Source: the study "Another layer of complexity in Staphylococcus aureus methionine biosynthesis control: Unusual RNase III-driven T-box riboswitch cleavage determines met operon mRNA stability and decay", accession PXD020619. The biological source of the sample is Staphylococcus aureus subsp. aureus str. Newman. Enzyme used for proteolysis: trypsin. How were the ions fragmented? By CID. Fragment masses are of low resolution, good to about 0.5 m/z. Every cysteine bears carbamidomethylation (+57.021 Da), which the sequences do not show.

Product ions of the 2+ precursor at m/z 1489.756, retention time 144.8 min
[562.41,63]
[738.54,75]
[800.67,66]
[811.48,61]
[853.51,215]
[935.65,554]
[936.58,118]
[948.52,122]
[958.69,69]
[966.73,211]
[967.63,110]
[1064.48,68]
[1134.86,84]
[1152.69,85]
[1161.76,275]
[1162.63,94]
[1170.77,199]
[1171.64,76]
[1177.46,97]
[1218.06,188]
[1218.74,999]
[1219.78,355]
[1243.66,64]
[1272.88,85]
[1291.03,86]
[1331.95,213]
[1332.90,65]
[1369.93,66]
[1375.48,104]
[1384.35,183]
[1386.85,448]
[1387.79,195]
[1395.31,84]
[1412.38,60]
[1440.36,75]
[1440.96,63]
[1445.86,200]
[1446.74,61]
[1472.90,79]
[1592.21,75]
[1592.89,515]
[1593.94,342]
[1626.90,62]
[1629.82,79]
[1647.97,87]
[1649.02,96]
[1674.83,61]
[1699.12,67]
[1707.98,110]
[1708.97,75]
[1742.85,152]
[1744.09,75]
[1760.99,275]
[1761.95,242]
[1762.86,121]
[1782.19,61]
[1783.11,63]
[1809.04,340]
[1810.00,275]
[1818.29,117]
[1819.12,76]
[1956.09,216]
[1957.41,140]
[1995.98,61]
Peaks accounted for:
mz,ion
562.41,y4
738.54,b6
853.51,b7
935.65,y7
936.58,y7 13C
948.52,b8-H2O
966.73,b8
967.63,b8 13C
1152.69,b10-H2O
1161.76,y9
1162.63,y9 13C
1170.77,b10
1171.64,b10 13C
1218.74,y10
1219.78,y10 13C
1243.66,a11
1331.95,y11
1332.90,y11 13C
1386.85,b12
1387.79,b12 13C
1440.36,y24++
1445.86,y12
1446.74,y12 13C
1592.89,y13
1593.94,y13 13C
1629.82,b14-H2O
1647.97,b14
1649.02,b14 13C
1707.98,y14
1708.97,y14 13C
1760.99,b15
1761.95,b15 13C
1809.04,y15
1810.00,y15 13C
1956.09,y16
Plausible peptides:
1. VLK(+8.01)EMEDLGFTDFNLGPEPEFFLFK(+8.01) - probable
Modifications: a heavy SILAC label on K3 and a heavy SILAC label on K25
Chemical formula: C129[13C]12H204N24[15N]4O40S
Theoretical neutral mass: 2977.4794 Da
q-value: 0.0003
Residues the ladder does not order: L2-E6, P17-E18, P19-F21, F22-K25